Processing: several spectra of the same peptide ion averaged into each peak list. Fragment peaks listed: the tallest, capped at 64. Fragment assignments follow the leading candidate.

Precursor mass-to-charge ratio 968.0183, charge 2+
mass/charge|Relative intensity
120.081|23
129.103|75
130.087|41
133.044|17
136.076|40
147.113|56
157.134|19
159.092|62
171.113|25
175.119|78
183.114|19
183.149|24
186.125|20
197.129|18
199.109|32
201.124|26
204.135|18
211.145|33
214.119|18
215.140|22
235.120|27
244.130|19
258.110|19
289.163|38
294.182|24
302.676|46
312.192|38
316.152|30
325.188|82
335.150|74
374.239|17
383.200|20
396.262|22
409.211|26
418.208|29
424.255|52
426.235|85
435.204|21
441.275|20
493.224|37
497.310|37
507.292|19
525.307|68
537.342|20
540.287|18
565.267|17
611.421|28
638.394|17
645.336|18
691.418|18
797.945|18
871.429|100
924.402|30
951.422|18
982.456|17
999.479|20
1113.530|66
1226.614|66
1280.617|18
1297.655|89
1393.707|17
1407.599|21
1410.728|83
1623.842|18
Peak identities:
m/z 175.119: y1 +R
m/z 289.163: y2 +N
m/z 418.208: y3 +E
m/z 645.336: y5 +NI
m/z 871.429: y7 +PE
m/z 999.479: y8 +Q
m/z 1113.530: y9 +N
m/z 1226.614: y10 +L
m/z 1297.655: y11 +A
m/z 1410.728: y12 +L
m/z 1623.842: y14 +NV
m/z 199.109: b2 +TP
m/z 312.192: b3 +L
m/z 426.235: b4 +N
m/z 525.307: b5 +V
m/z 638.394: b6 +L
m/z 982.456: y8-NH3
m/z 1280.617: y11-NH3
m/z 1393.707: y12-NH3
m/z 294.182: b3-H2O
m/z 409.211: b4-NH3
m/z 507.292: b5-H2O
m/z 691.418: b7-H2O
m/z 171.113: a2
m/z 497.310: a5
m/z 183.149: internal PL-CO
m/z 186.125: internal NV-CO
m/z 211.145: internal PL
m/z 214.119: internal NV
m/z 325.188: internal PLN
m/z 424.255: internal PLNV
m/z 537.342: internal PLNVL
Rank 1: TPLNVLALNQPENIENR, probability 99%
Modified residues: none | Elemental formula: C83H139N25O28 | Calculated monoisotopic mass: 1934.0221 Da | Order taken from the database: T1-P2, P11-E12, N13-I14

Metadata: This sample is of Escherichia coli origin. Method used for fragmentation: HCD.